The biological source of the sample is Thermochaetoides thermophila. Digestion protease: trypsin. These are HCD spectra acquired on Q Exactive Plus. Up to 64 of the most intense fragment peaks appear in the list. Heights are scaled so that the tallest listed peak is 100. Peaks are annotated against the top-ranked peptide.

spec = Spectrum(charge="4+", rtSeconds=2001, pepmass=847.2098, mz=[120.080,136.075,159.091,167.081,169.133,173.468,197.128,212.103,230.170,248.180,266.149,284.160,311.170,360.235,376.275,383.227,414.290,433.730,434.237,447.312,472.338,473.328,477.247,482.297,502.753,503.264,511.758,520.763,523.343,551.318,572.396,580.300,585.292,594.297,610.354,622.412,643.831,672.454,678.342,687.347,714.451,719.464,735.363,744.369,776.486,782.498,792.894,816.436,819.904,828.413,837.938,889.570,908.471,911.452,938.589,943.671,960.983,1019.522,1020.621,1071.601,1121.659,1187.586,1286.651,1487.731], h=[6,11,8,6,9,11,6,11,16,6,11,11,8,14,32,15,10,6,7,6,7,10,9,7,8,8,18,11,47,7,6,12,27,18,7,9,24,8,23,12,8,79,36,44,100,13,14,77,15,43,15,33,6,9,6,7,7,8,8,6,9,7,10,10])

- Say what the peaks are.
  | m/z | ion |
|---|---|
| 376.275 | y1 +K[+229.1629] |
| 523.343 | y2 +F |
| 622.412 | y3 +V |
| 719.464 | y4 +P |
| 360.235 | y4++ |
| 776.486 | y5 +G |
| 889.570 | y6 +L |
| 1121.659 | y8 +TM |
| 433.730 | b5++ |
| 477.247 | b6++ +S |
| 520.763 | b7++ +S |
| 1187.586 | b8 +F |
| 594.297 | b8++ |
| 1286.651 | b9 +V |
| 643.831 | b9++ |
| 687.347 | b10++ +S |
| 1487.731 | b11 +N |
| 744.369 | b11++ |
| 792.894 | b12++ +P |
| 828.413 | b13++ +A |
| 1019.522 | b17++ |
| 511.758 | b7-H2O++ |
| 585.292 | b8-H2O++ |
| 678.342 | b10-H2O++ |
| 735.363 | b11-H2O++ |
| 819.904 | b13-NH3++ |
| 911.452 | b15-H2O++ |
| 960.983 | b16-H2O++ |
| 169.133 | int(PV-CO) |
| 197.128 | int(PV) |
| 212.103 | int(NP) |
| 266.149 | int(PAP) |
| 284.160 | int(PSV) |
| 383.227 | int(PSVV) |
| 482.297 | int(PSVVV) |
| 551.318 | int(PAPSVV) |
| 610.354 | int(PSVVVQ) |
| 120.080 | immonium F |
| 230.170 | intact tag |

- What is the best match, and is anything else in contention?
  [+229.1629]-QLHEESSFVSNPAPSVVVQTMLGPVFK[+229.1629] 99%

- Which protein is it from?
  Putative woronin body protein (CTHT_0014000, G0S1L2, Chaetomium thermophilum), residues 428 to 454.

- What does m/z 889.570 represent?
  The ion y6 gives the peak at m/z 889.570; it corresponds to the last 6 residues (LGPVFK), charge 1+.

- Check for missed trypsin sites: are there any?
  Missed cleavages: none.